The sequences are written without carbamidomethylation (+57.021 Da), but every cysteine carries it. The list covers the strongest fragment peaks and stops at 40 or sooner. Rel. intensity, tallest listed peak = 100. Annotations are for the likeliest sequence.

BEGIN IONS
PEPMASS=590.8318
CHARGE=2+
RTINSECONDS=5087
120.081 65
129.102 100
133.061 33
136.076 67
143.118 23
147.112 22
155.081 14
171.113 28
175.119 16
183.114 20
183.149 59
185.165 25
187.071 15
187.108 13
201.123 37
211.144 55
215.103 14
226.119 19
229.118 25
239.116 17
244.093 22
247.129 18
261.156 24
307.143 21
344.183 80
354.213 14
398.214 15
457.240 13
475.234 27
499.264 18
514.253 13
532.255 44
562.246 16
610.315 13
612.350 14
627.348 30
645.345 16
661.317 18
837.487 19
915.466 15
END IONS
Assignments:
- y2, 247.13
- y3, 344.18
- b2, 171.11
- b6, 627.35
- b8, 837.49
- y2-H2O, 229.12
- b6-NH3, 610.32
- a2, 143.12
- internal TQNL, 457.24
Rank 1: AVTQNLPLPLD - high
PTMs: none; Elemental formula: C53H89N13O17; Calculated mass: 1179.6499 Da; Bonds covered: 4 of 10; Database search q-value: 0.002; Measured neutral mass: 1179.649 Da; Order not fixed by the main ion series: A1-V2, T3-L6, P7-L8, L10-D11

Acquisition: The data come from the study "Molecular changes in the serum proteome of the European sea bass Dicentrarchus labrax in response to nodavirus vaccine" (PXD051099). The sample analysed here came from Dicentrarchus labrax. Experimental condition: material: blood serum. Peptides were generated by digestion with trypsin. MS instrument: Orbitrap Exploris 480.